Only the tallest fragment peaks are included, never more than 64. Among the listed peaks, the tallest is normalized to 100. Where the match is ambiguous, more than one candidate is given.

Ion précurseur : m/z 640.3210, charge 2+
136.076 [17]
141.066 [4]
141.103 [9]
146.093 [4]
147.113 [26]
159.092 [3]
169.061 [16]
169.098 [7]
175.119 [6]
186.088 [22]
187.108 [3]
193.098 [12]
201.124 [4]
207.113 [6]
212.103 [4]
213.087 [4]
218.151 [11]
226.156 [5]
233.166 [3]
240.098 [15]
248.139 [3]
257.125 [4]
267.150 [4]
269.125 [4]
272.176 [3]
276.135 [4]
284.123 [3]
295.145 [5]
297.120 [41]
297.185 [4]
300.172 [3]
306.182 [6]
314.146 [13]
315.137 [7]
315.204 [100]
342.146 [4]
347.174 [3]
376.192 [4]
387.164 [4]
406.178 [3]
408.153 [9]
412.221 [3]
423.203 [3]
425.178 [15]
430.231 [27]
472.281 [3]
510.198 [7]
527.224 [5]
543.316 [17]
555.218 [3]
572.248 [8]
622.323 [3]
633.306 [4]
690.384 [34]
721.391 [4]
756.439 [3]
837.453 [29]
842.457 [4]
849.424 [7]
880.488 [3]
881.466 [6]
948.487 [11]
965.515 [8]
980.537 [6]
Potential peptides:
1. EGQQFFIDPAK (prob. 0.99)
Matched intensity: 69%
Backbone bonds with an ion: 8 of 10
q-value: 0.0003
Protein: H/ACA ribonucleoprotein complex subunit (A0A8R1WIT4)
Labelled peaks:
136.076 [17] (?)
141.066 [4] (?)
141.103 [9] (int(PA-CO))
146.093 [4] (?)
147.113 [26] (y1)
159.092 [3] (?)
169.061 [16] (b2-H2O)
169.098 [7] (int(PA))
175.119 [6] (?)
186.088 [22] (int(GQ))
187.108 [3] (?)
193.098 [12] (?)
201.124 [4] (y2-NH3)
207.113 [6] (?)
212.103 [4] (?)
213.087 [4] (int(DP))
218.151 [11] (y2)
226.156 [5] (?)
233.166 [3] (?)
240.098 [15] (?)
248.139 [3] (int(QF-CO))
257.125 [4] (int(QQ))
267.150 [4] (int(FF-CO))
269.125 [4] (?)
272.176 [3] (?)
276.135 [4] (int(QF))
284.123 [3] (int(DPA))
295.145 [5] (int(FF))
297.120 [41] (b3-H2O)
297.185 [4] (?)
300.172 [3] (?)
306.182 [6] (?)
314.146 [13] (int(GQQ))
315.137 [7] (?)
315.204 [100] (y3)
342.146 [4] (?)
347.174 [3] (?)
376.192 [4] (?)
387.164 [4] (?)
406.178 [3] (?)
408.153 [9] (?)
412.221 [3] (y4-H2O)
423.203 [3] (int(QFF))
425.178 [15] (b4-H2O)
430.231 [27] (y4)
472.281 [3] (?)
510.198 [7] (?)
527.224 [5] (?)
543.316 [17] (y5)
555.218 [3] (?)
572.248 [8] (b5-H2O)
622.323 [3] (?)
633.306 [4] (?)
690.384 [34] (y6)
721.391 [4] (?)
756.439 [3] (?)
837.453 [29] (y7)
842.457 [4] (?)
849.424 [7] (?)
880.488 [3] (?)
881.466 [6] (?)
948.487 [11] (y8-NH3)
965.515 [8] (y8)
980.537 [6] (?)

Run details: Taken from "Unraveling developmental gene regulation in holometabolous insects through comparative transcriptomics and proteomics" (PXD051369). The biological source of the sample is Bombyx mori. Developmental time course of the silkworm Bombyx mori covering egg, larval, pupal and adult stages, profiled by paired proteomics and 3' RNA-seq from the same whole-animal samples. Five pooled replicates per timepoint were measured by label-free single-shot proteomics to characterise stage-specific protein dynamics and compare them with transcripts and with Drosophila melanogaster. Sample details: material: whole animal; time: pupa, day 3 post-pupation; stage: pupa. The protease here was trypsin. Spectra from Orbitrap Exploris 480, fragmentation method HCD.